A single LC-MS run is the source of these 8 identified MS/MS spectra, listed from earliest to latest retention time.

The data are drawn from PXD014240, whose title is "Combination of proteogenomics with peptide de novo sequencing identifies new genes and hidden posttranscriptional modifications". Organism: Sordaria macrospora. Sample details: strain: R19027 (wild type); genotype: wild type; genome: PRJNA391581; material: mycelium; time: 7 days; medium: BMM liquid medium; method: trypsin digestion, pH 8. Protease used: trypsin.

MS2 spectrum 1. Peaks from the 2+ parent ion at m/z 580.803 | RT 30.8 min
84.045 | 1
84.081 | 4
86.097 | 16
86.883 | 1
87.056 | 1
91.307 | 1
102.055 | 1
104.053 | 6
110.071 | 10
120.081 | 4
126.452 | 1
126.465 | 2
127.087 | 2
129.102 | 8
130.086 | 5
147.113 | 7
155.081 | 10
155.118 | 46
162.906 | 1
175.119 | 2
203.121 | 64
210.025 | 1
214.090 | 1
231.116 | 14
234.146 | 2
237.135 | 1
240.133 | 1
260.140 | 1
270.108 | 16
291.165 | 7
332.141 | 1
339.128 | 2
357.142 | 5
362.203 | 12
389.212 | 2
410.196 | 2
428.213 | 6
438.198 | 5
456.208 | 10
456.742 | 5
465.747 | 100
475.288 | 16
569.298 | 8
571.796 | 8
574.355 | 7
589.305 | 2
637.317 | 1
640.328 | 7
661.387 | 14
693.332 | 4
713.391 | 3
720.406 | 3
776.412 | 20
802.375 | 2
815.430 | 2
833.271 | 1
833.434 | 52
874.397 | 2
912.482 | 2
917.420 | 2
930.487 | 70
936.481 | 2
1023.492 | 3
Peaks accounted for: Imm-K-NH3 84.081 | Imm-L/I 86.097 | Imm-M 104.053 | int. PG-CO 127.087 | y1-H2O 129.102 | y1-NH3 130.086 | y1 147.113 | int. PG 155.081 | a2 203.121 | b2 231.116 | y2 234.146 | int. PGD 270.108 | y3 291.165 | int. PGDS 357.142 | y4 362.203 | int. PGDSV 456.208 | y10-H2O^2 456.742 | y10^2 465.747 | y5 475.288 | p-H2O^2 571.796 | y6 574.355 | y7 661.387 | y8 776.412 | y9-H2O 815.430 | y9 833.434 | y10-H2O 912.482 | y10 930.487
Rank 1: VMPGDSVIAGSK, 99%
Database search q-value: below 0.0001; Stretches of unproven order: V1-M2

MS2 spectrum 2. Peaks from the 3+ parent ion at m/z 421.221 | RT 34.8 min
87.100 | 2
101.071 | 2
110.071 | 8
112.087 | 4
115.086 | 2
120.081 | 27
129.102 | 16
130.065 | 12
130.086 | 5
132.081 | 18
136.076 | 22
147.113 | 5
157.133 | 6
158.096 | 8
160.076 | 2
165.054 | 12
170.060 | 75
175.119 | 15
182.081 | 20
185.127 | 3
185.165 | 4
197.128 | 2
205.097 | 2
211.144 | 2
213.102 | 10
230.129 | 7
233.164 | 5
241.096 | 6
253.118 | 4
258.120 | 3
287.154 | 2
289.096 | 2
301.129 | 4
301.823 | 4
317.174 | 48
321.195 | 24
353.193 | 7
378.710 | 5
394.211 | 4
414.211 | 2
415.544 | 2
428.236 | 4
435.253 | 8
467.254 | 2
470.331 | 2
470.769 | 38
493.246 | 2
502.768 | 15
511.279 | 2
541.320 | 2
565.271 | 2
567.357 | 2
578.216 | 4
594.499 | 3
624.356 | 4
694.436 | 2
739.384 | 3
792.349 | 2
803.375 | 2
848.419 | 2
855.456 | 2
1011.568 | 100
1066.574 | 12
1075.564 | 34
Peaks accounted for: Imm-R-NH3 112.087 | y1 175.119 | a2 230.129 | b2 258.120 | y5-CH4SO^2 321.195 | y5^2 353.193 | p-NH3^3 415.544 | y3-NH3 428.236 | y7-CH4SO^2 435.253 | y7^2 467.254 | y8-CH4SO^2 470.769 | y8^2 502.768 | y4-NH3 541.320 | y6-NH3 803.375 | y9-CH4SO 1011.568 | y9 1075.564
Rank 1: WAALDM[Oxidation]INRR, 90%
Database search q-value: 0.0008; Stretches of unproven order: L4-D5, M6-R9

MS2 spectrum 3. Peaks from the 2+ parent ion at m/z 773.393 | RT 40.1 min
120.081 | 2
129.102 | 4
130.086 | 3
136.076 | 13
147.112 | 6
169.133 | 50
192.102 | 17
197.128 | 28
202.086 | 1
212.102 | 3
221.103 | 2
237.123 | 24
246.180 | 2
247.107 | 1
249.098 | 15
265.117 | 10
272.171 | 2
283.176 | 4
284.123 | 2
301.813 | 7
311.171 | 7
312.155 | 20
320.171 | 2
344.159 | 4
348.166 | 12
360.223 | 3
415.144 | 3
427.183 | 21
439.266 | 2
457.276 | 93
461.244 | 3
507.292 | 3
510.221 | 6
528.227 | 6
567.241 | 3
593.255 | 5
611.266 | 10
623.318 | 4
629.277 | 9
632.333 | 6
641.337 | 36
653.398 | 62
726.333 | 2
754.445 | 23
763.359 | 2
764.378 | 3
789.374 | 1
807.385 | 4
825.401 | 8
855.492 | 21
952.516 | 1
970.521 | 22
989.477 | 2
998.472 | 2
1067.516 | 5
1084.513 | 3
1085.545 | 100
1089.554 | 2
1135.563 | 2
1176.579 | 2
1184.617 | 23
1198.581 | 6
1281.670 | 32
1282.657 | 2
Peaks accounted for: y1-H2O 129.102 | y1-NH3 130.086 | Imm-Y 136.076 | y1 147.112 | int. PV-CO 169.133 | int. PV 197.128 | int. PGG 212.102 | a2 237.123 | y2 246.180 | b2-H2O 247.107 | b2 265.117 | int. VPGG 311.171 | int. PVD 312.155 | b3-H2O 344.159 | y4 360.223 | int. PVDD 427.183 | y5 457.276 | b4 461.244 | int. PVPGGV 507.292 | int. PVDDT 528.227 | int. PVDDTT 629.277 | y13-H2O^2 632.333 | y13^2 641.337 | y7 653.398 | y8 754.445 | y9 855.492 | y10-H2O 952.516 | y10 970.521 | y11 1085.545 | y12 1184.617 | y13 1281.670
Rank 1: YTPVDDTTPVPGGVK, 99%
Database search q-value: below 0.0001; Stretches of unproven order: Y1-T2, P9-V10

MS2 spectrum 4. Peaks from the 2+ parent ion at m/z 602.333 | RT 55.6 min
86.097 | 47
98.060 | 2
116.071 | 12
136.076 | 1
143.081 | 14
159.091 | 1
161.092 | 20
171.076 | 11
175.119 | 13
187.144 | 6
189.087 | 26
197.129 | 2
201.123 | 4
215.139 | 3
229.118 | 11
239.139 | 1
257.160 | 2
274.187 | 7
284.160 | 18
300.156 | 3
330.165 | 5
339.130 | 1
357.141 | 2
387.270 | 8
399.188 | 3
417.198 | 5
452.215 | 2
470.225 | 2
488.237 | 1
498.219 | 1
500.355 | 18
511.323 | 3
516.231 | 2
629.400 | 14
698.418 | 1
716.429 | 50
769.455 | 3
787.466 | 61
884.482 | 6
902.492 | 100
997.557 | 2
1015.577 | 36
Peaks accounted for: Imm-L/I 86.097 | a2 161.092 | b2-H2O 171.076 | y1 175.119 | int. TL-CO 187.144 | b2 189.087 | int. TL-H2O 197.129 | int. LD-CO 201.123 | int. TL 215.139 | int. LD 229.118 | y2-NH3 257.160 | y2 274.187 | b3-H2O 284.160 | int. LDA 300.156 | int. TLD 330.165 | y3 387.270 | b4-H2O 399.188 | b4 417.198 | b5-H2O 470.225 | b5 488.237 | y4 500.355 | y5 629.400 | y6-H2O 698.418 | y6 716.429 | y7-H2O 769.455 | y7 787.466 | y8-H2O 884.482 | y8 902.492 | y9-H2O 997.557 | y9 1015.577
Rank 1: STLDASELLVR, 99%
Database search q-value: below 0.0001; Stretches of unproven order: S1-T2

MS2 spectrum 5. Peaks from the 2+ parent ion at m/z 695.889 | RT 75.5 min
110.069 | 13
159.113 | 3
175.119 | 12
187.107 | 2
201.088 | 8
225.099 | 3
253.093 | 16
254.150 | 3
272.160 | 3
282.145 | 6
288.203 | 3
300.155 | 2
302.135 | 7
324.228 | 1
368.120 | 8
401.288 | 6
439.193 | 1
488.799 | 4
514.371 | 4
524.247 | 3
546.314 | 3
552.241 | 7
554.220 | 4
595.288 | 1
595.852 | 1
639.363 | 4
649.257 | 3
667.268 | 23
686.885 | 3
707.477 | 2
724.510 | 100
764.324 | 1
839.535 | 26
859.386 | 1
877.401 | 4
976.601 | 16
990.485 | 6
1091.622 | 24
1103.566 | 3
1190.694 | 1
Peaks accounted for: Imm-H 110.069 | int. SV-CO 159.113 | y1 175.119 | int. SV 187.107 | b2 201.088 | int. DH-CO 225.099 | int. DH 253.093 | a3 272.160 | b3-H2O 282.145 | y2 288.203 | b3 300.155 | int. SVD 302.135 | int. PLL 324.228 | int. DHD 368.120 | y3 401.288 | int. SVDH 439.193 | y8^2 488.799 | y4 514.371 | a5 524.247 | y9^2 546.314 | b5 552.241 | y10^2 595.852 | y11^2 639.363 | b6-H2O 649.257 | b6 667.268 | p-H2O^2 686.885 | y6-NH3 707.477 | y6 724.510 | b7 764.324 | y7 839.535 | b8-H2O 859.386 | b8 877.401 | y8 976.601 | b9 990.485 | y9 1091.622 | b10 1103.566 | y10 1190.694
Rank 1: [Acetyl]-ASVDHDPLLLLR, 99%
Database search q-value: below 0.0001; Stretches of unproven order: none

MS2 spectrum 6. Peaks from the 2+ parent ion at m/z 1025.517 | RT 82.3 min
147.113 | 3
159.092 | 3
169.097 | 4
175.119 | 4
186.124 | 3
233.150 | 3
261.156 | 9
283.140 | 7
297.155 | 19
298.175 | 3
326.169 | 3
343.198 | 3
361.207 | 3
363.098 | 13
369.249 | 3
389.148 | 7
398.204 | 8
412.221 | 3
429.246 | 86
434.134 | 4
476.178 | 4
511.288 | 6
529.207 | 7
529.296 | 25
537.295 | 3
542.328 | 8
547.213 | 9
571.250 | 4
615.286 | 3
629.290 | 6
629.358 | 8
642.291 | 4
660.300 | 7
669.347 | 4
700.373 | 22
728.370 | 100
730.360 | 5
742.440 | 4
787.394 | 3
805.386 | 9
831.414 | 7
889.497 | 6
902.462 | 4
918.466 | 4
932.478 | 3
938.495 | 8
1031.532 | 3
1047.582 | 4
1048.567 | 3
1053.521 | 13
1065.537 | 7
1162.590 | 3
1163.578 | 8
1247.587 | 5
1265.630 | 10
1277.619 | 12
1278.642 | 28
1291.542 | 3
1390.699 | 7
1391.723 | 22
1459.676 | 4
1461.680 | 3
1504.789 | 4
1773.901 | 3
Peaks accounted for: y1 147.113 | y2 261.156 | int. PAN 283.140 | int. SLP 298.175 | int. C[Carbamidomethyl]DL 389.148 | y4-NH3 412.221 | y4 429.246 | int. ASC[Carbamidomethyl]D 434.134 | int. SC[Carbamidomethyl]DL 476.178 | b5-H2O 529.207 | y5 542.328 | b5 547.213 | y6 629.358 | b6-H2O 642.291 | b6 660.300 | y7 742.440 | y8 889.497 | y10 1047.582 | y11 1162.590 | y12 1277.619 | y13 1390.699
Rank 1: LASC[Carbamidomethyl]DLIDDSAFLSLPANK, 99%
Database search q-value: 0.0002; Stretches of unproven order: L1-D5, S10-A11, P16-A17

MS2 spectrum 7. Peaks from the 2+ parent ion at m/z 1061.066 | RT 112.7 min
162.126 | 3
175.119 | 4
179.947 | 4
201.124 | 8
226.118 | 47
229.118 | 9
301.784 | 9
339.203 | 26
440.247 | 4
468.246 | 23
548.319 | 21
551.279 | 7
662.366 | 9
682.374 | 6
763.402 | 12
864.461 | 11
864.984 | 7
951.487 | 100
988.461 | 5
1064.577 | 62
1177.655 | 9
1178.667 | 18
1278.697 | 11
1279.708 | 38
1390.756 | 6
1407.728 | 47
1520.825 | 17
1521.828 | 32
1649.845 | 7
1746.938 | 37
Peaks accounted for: y1 175.119 | a2 201.124 | int. PQ 226.118 | b2 229.118 | int. PQI 339.203 | int. PQIE 468.246 | y4 548.319 | y5 662.366 | int. PQIETL 682.374 | y6 763.402 | y7 864.461 | y8 951.487 | y9 1064.577 | y10 1177.655 | y11 1278.697 | y12 1407.728 | y13 1520.825
Rank 1: DLFPQIETLISTTNPYIR, 99%
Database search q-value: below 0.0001; Stretches of unproven order: D1-L2, F3-Q5, P15-I17

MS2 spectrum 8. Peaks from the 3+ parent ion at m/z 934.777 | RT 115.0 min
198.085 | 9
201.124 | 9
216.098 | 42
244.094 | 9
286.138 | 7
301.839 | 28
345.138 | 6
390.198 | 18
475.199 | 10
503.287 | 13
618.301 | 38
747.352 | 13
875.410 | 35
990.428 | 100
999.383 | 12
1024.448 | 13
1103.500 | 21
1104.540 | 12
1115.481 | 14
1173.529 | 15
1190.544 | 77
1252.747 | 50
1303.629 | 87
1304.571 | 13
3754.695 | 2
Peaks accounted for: b2-H2O 198.085 | int. LS 201.124 | b2 216.098 | int. DQ 244.094 | int. VDA 286.138 | b3 345.138 | y3 390.198 | y4 503.287 | y5 618.301 | y6 747.352 | y7 875.410 | y8 990.428 | b8-NH3 999.383 | y9 1103.500 | b9 1115.481 | y10-NH3 1173.529 | y10 1190.544 | y11 1303.629
Rank 1: NTEFFTEM[Oxidation]VVDAVLSLDQEDLNEK, 99%
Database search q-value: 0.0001; Stretches of unproven order: N1-T2, F4-V9, V10-V13, N22-K24